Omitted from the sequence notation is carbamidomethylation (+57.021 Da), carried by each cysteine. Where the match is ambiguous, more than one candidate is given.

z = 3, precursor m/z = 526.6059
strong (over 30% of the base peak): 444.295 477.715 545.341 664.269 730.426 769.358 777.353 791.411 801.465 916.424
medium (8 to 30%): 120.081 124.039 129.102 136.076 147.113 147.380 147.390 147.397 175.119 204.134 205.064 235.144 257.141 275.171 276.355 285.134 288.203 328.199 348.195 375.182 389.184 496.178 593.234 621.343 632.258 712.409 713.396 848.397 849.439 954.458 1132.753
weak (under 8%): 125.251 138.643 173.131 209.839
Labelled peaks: y(1) +R (175.119); y(2) +L (288.203); y(4) +GV (444.295); y(5) +T (545.341); y(7) +GQ (730.426); y(8) +A (801.465); b(6) (593.234); b(7) +A (664.269); b(8) +L (777.353); b(8)(2+) (389.184); b(9) +A (848.397); y(6)-18(2+) (328.199); y(7)-18 (712.409); y(7)-17 (713.396)
Assignment: APHDDGALAGQTGVLR
Estimated confidence: high, 99%
PTMs: none
Elemental formula: C66H108N22O23
Calculated mass: 1576.7958 Da
Precursor mass error: +0.1 ppm
Matched intensity: 53%
Cleavages seen: 8 of 15
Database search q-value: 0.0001
Protein: Transcription elongation factor SPT5 (LOC113493058, A0A7E5VEG3)

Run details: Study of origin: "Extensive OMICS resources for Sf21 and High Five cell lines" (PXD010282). Species in the dataset: Spodoptera frugiperda and Trichoplusia ni. Conditions of this sample: strain: High Five; material: cells; extract: tryptic peptides, high pH reversed-phase prefractionated; method: MaxQuant Andromeda peak list, HCD FTMS. The sample was digested using trypsin. Fragment m/z values are singly charged equivalents where a charge could be assigned, and as recorded otherwise.